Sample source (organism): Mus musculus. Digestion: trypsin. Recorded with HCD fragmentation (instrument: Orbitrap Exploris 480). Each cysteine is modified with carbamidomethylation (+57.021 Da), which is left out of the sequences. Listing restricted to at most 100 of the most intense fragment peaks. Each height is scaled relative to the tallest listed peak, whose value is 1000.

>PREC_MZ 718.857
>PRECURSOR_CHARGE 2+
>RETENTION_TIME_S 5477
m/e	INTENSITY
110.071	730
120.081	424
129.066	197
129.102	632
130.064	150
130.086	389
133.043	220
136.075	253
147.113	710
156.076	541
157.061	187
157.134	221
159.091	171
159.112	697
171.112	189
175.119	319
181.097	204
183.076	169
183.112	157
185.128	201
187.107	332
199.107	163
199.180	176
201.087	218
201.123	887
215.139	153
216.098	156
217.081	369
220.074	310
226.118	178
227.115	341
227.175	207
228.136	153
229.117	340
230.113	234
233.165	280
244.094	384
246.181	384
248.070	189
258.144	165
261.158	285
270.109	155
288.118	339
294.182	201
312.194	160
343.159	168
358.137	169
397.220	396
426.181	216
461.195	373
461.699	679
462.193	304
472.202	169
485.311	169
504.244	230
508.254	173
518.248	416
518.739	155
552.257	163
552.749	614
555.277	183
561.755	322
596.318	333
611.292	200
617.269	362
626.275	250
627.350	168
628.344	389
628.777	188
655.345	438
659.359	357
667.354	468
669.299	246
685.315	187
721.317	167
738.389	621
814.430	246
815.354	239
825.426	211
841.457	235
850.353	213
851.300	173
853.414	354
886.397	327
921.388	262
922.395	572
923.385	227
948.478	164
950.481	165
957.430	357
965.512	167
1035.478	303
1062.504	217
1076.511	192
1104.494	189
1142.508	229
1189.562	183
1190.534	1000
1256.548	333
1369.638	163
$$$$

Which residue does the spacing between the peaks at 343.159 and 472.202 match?
Difference 129.043, in line with glutamate (E) (residue mass 129.043).

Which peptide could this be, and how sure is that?
1. DLNENLAAAQGLAH 99%

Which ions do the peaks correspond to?
imm. H	110.071
y1	156.076
a2	201.123
y2	227.115
b2	229.117
b3	343.159
y4	397.220
b4	472.202
y5-NH3	508.254
y6	596.318
y7	667.354
y8	738.389
y10-NH3	948.478
y10	965.512

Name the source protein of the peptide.
StAR-related lipid transfer protein 13 (Stard13, Q923Q2), residues 846 to 859.

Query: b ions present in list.
b2, b3 and b4.

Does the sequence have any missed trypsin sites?
Missed cleavages: none.